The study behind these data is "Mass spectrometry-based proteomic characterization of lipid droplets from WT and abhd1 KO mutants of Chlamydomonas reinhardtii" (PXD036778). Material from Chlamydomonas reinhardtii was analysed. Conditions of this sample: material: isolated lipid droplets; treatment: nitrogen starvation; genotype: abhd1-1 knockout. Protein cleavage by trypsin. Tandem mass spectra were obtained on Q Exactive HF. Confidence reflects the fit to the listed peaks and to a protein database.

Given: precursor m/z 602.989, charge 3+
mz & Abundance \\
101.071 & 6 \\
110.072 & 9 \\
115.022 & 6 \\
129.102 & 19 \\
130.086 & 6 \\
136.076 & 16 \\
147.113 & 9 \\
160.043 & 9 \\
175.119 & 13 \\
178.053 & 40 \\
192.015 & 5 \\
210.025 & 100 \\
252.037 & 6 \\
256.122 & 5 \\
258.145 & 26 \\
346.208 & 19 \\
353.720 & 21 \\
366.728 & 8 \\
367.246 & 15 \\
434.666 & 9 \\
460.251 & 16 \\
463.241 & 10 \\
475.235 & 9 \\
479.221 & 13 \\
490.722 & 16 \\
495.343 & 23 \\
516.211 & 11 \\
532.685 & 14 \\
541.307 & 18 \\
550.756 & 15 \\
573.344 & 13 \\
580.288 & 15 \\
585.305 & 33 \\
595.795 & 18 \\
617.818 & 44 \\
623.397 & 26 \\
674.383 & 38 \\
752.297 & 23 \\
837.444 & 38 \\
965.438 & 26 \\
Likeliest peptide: RPLKQM[+15.9949]AEYTINAQK
How sure: high
Modifications: oxidation on M6; Matched intensity: 44%; Taxon: Chlamydomonas reinhardtii; Neutral mass: 1805.945 Da; Residues whose order the peaks leave open: R1-L3, M6-E8, A13-Q14
Labelled peaks: imm(Q) at 101.071, y1-H2O at 129.102, y1-NH3 at 130.086, imm(Y) at 136.076, y1 at 147.113, b3-H2O++ at 175.119, y2-NH3 at 258.145, y3 at 346.208, b3 at 367.246, y4 at 460.251, y8-NH3++ at 475.235, b4 at 495.343, y5 at 573.344, b10++ at 617.818, b5 at 623.397, y6 at 674.383, y7 at 837.444